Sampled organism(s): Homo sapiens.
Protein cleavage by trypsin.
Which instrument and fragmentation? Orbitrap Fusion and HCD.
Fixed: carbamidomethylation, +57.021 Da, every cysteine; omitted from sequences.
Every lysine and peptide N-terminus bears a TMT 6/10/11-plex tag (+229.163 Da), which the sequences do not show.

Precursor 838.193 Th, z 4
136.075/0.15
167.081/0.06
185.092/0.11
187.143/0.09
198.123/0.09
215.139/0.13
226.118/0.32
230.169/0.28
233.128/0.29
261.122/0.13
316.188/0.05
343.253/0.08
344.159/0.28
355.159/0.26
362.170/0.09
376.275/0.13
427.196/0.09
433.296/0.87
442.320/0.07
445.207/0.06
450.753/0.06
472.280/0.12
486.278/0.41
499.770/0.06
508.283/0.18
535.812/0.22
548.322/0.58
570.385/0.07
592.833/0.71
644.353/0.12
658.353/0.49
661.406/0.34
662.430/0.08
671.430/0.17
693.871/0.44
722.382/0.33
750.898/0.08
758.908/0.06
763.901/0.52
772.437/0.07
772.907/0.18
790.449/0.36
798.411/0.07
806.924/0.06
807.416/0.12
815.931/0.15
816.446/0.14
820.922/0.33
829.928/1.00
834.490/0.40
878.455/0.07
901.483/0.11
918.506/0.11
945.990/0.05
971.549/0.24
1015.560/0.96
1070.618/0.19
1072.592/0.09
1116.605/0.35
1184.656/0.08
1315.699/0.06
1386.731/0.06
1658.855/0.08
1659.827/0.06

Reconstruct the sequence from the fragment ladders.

The neutral mass is 3348.743 Da for the 4+ precursor at m/z 838.193.

y ions in order from the C-terminus, measured from water plus a proton (19.018):
y1 376.275: +357.257 = K(+229.16)
y2 433.296: +57.021 = G
y3 548.322: +115.026 = tentatively D
y4 661.406: +113.084 = L/I
y5 790.449: +129.043 = E
y6 918.506: +128.057 = Q
y7 1015.560: +97.054 = P
y8 1116.605: +101.045 = T
The whole peptide (MH+) lies 2233.15 above the last y ion, matching residues left unassigned

b series, reading in from the N-terminus, initial value a proton (1.007):
b1 343.253: +342.246 = L/I with the terminal +229.16
b2 442.320: +99.067 = V
b3 570.385: +128.065 = Q
b4 671.430: +101.045 = T
b5 834.490: +163.060 = Y
b6 971.549: +137.059 = H
b7 1070.618: +99.069 = V
b8 1184.656: +114.038 = N
b9 1315.699: +131.043 = M
b10 1386.731: +71.032 = A
b? 1658.855: +272.124 = residues left unassigned

Across the two ladders, b 1658.855 to the complement of y 1116.605: 575.30 = residues left unassigned

These singly charged ions give only part of the sequence: LVQTYHVNMA[272.124][575.30]TPQEL[115.026]GK. I and L are not distinguished.

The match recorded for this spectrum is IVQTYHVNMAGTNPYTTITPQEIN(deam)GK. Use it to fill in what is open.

272.124: GTN, 272.112 by calculation
575.30: PYTTI, 575.296 by calculation
115.026: N(deam), 115.027 by calculation
Peptide mass: 3348.743 Da (calculated).

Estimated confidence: 99%
Peak annotations:
  136.075 imm(Y)
  187.143 TI-28 internal
  198.123 PQ-28 internal
  215.139 TI internal
  226.118 PQ internal
  230.169 intact tag
  233.128 PY-28 internal
  261.122 PY internal
  316.188 TTI internal
  343.253 b1
  344.159 PYT-18 internal
  355.159 PQE internal
  362.170 PYT internal
  376.275 y1
  433.296 y2
  442.320 b2
  450.753 y6-18^2+
  486.278 b6^2+
  499.770 y7-17^2+
  508.283 y7^2+
  535.812 b7^2+
  548.322 y3
  570.385 b3
  592.833 b8^2+
  658.353 b9^2+
  661.406 y4
  671.430 b4
  693.871 b10^2+
  722.382 b11^2+
  763.901 b12-18^2+
  772.437 y5-18
  772.907 b12^2+
  790.449 y5
  820.922 b13-18^2+
  829.928 b13^2+
  834.490 b5
  878.455 b14^2+
  901.483 y6-17
  918.506 y6
  971.549 b6
  1015.560 y7
  1070.618 b7
  1116.605 y8
  1184.656 b8
  1315.699 b9
  1386.731 b10
  1658.855 b13